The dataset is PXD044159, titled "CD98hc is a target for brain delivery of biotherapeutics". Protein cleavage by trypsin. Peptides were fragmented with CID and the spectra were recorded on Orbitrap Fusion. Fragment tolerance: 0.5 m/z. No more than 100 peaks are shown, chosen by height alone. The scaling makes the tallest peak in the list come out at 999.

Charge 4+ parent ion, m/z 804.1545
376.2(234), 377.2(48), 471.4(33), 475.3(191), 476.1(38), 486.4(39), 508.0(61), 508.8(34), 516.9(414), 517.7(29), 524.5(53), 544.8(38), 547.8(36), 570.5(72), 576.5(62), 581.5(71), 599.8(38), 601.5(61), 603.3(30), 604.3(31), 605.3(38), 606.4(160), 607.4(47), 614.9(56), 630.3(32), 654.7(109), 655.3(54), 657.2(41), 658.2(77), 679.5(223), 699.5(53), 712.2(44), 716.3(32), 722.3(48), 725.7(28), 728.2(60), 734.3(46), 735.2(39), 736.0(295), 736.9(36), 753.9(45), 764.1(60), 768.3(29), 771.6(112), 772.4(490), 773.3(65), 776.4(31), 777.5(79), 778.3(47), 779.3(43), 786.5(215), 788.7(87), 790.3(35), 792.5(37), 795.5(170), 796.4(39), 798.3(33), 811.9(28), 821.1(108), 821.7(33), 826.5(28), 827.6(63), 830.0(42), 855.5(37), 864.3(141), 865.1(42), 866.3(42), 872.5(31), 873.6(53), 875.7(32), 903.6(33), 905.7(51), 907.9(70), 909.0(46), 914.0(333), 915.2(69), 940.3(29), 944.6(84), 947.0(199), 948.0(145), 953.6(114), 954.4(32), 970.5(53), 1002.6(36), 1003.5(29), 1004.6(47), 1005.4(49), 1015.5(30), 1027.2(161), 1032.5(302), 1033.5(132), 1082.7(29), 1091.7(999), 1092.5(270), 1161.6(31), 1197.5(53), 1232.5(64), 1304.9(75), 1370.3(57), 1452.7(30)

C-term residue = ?
Residue: lysine (K).

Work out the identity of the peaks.
376.2	y1
377.2	y1 isotope
475.3	y2
476.1	y2 isotope
516.9	y7^2+
606.4	y3
607.4	y3 isotope
654.7	y9^2+
679.5	b10^2+
734.3	y4
736.0	b11^2+
786.5	b12^2+
821.1	b13-H2O^2+
864.3	b14-H2O^2+ or y13-NH3^2+
944.6	b15-H2O^2+
953.6	b15^2+
1015.5	y7-NH3
1027.2	b16^2+
1032.5	y7
1033.5	y7 isotope
1091.7	b17^2+
1161.6	y8
1452.7	b11-H2O

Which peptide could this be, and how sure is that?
{"(+229.16)-AYHEQLSVAEITSSC(+57.02)FEPNSQMVK(+229.16)": "99%"}

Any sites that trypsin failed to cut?
No missed sites.

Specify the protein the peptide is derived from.
Tubulin alpha-8 chain (TUBA8, Q9NY65), residues 281 to 304.